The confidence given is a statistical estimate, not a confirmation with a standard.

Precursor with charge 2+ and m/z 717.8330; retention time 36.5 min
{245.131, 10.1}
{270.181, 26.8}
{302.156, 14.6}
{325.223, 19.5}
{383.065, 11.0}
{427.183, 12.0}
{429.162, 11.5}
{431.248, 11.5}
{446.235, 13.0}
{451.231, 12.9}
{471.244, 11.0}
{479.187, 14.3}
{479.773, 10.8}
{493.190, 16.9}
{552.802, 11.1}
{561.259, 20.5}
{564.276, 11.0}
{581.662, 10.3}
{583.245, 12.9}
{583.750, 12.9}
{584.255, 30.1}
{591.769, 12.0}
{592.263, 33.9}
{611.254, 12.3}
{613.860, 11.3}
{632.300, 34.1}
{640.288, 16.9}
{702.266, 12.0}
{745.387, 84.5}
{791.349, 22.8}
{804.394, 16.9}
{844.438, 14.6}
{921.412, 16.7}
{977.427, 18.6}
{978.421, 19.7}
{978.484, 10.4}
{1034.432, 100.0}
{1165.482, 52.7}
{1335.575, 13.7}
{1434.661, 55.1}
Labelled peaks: 791.35: y6, 977.43: y8 +GE, 1034.43: y9 +G, 1165.48: y10 +M, 583.25: y10 2+, 1335.58: y12 +GI, 270.18: b3 +VGI, 1434.66: parent, 583.75: y10 2+ iso1
Call: VGIMGGEDEDVWK (strong)
Modified residues: none
Calculated monoisotopic mass: 1433.6497 Da
Bond coverage: 5 of 12
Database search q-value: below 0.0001
Protein: Lipoprotein (BruAb2_0273, Q579H7)
Location: 44-56
Organism: Brucella abortus
Measured neutral mass: 1433.651 Da
Residues whose order the peaks leave open: G2-I3, G6-E7, D8-K13
Likely also present: TEFDVVLADGGANK, 2+, precursor 718.35. Ions: 446.24: y5, 493.19: b4, 561.26: y6, 592.26: b5, 632.30: y7, 745.39: y8

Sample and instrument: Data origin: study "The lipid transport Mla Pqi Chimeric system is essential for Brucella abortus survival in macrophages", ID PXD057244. The sample under study is from Brucella abortus. The sample: material: cell lysate; extract: Strep-tag affinity pull-down of MpcA (MagStrep XT beads). The proteins had been digested by trypsin. The instrument in this experiment was timsTOF Pro.